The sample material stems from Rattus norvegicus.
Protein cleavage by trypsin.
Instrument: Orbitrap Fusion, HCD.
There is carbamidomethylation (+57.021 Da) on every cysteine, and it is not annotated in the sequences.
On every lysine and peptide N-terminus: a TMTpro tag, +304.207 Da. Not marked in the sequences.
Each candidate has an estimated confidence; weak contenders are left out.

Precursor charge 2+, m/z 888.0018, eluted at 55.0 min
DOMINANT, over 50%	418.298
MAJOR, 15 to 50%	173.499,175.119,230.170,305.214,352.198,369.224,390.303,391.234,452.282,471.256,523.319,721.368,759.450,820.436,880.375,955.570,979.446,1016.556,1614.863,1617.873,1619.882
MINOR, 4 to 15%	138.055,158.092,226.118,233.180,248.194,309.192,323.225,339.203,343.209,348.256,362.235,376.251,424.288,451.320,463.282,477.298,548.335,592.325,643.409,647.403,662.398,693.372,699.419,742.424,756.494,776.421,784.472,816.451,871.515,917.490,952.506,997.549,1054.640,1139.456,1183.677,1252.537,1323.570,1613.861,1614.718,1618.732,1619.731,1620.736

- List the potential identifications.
  GTEEVPVPPPVPPR
Estimated confidence: firm

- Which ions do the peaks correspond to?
  175.119: y1
369.224: y3
662.398: y6
759.450: y7
955.570: y9
1054.640: y10
1183.677: y11
362.235: b1
463.282: b2
592.325: b3
721.368: b4
820.436: b5
917.490: b6
1016.556: b7
158.092: y1-NH3
352.198: y3-NH3
742.424: y7-NH3
693.372: a4
391.234: int PVPP
305.214: whole tag

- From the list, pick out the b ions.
  b1, b2, b3, b4, b5, b6 and b7.